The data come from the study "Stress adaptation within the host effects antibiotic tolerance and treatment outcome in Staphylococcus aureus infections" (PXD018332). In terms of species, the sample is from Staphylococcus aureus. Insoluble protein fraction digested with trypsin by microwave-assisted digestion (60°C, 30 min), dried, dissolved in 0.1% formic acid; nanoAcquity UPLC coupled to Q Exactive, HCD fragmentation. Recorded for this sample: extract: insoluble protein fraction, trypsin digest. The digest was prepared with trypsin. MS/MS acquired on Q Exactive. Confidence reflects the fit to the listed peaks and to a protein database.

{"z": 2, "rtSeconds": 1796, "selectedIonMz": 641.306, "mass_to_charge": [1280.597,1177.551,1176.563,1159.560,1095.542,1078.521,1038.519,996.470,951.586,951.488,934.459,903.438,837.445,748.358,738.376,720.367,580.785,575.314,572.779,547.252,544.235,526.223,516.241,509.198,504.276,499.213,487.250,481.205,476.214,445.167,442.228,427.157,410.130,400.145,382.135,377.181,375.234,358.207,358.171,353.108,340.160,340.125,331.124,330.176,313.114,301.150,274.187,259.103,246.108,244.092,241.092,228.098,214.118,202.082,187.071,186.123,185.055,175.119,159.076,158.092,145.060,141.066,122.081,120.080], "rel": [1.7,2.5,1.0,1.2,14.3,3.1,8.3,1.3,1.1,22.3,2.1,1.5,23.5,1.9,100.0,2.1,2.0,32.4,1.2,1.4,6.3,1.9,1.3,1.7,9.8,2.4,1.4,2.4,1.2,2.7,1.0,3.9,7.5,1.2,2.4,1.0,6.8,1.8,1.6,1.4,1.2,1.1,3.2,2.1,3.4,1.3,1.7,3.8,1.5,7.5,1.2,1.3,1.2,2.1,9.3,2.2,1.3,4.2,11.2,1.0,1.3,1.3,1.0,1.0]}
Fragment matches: 175.119 y1, 274.187 y2, 375.234 y3, 504.276 y4, 575.314 y5, 738.376 y6, 837.445 y7, 951.488 y8, 1038.519 y9, 1095.542 y10, 187.071 b2, 244.092 b3, 331.124 b4, 445.167 b5, 544.235 b6, 158.092 y1-17, 358.207 y3-17, 487.250 y4-17, 720.367 y6-18, 934.459 y8-17, 1078.521 y10-17, 313.114 b4-18, 427.157 b5-18, 526.223 b6-18, 159.076 a2, 516.241 a6, 145.060 int GS, 186.123 int NV-28, 202.082 int SN, 214.118 int NV, 241.092 int GSN-18, 259.103 int GSN, 301.150 int SNV, 358.171 int GSNV, 377.181 int NVY
Candidate: DAGSNVYAETVR (99%)
Modified residues: none
Elemental formula: C53H84N16O21
Theoretical neutral mass: 1280.5997 Da
Matched intensity: 86%
Backbone bonds with an ion: 10 of 11
Protein match: Lipoyl synthase (lipA, P65285)
Protein's organism: Staphylococcus aureus
Measured neutral mass: 1280.597 Da